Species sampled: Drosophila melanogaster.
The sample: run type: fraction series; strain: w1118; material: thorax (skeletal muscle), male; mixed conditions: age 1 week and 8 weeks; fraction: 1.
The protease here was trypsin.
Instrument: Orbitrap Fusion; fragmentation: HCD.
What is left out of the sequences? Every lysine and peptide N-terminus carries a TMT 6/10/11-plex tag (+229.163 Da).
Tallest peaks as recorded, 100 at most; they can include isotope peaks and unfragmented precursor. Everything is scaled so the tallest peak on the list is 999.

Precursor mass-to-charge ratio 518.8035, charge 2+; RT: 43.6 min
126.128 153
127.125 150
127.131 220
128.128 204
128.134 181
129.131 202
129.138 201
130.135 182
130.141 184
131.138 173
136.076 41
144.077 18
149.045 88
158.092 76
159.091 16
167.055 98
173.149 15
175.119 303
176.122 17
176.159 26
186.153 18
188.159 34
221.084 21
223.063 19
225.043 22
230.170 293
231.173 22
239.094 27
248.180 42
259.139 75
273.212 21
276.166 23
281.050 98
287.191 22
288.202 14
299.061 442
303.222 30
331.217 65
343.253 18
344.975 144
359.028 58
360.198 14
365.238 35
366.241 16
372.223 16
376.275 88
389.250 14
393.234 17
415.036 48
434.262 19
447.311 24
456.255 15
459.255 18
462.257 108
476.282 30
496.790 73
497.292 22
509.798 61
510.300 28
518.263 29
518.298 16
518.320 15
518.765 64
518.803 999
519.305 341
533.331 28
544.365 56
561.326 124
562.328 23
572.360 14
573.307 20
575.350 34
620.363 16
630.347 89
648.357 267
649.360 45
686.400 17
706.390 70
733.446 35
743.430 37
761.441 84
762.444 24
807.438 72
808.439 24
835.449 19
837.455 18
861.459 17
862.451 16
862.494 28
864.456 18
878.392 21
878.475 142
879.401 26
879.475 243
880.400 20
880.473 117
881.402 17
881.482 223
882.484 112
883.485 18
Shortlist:
1. TMVSLTR (99%)
Molecular formula: C41[13C]4H82N11[15N]O13S; Theoretical neutral mass: 1035.5950 Da; Precursor error: -2.4 ppm; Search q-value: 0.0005; Protein match: Uncharacterized protein, isoform C (Dmel\CG1607, A0A0B4KHK8); Species: Drosophila melanogaster; Measured neutral mass: 1035.592 Da; Residues the ladder does not order: none
Ions assigned:
reporter: 126.128
reporter: 127.125
reporter: 127.131
reporter: 128.128
reporter: 128.134
reporter: 129.131
reporter: 129.138
reporter: 130.135
reporter: 130.141
reporter: 131.138
y1-NH3: 158.092
y1: 175.119
y1 M+1: 176.122
whole tag: 230.170
whole tag M+1: 231.173
y2-NH3: 259.139
y2: 276.166
a1: 303.222
b1: 331.217
y3-NH3: 372.223
y3: 389.250
a2: 434.262
y4-NH3: 459.255
b2: 462.257
y4: 476.282
precursor-H2O^2+: 509.798
precursor-H2O^2+ M+1: 510.300
precursor^2+: 518.803
precursor^2+ M+1: 519.305
a3: 533.331
b3: 561.326
b3 M+1: 562.328
y5: 575.350
a4: 620.363
b4-H2O: 630.347
b4: 648.357
b4 M+1: 649.360
y6: 706.390
a5: 733.446
b5-H2O: 743.430
b5: 761.441
b5 M+1: 762.444
b6: 862.494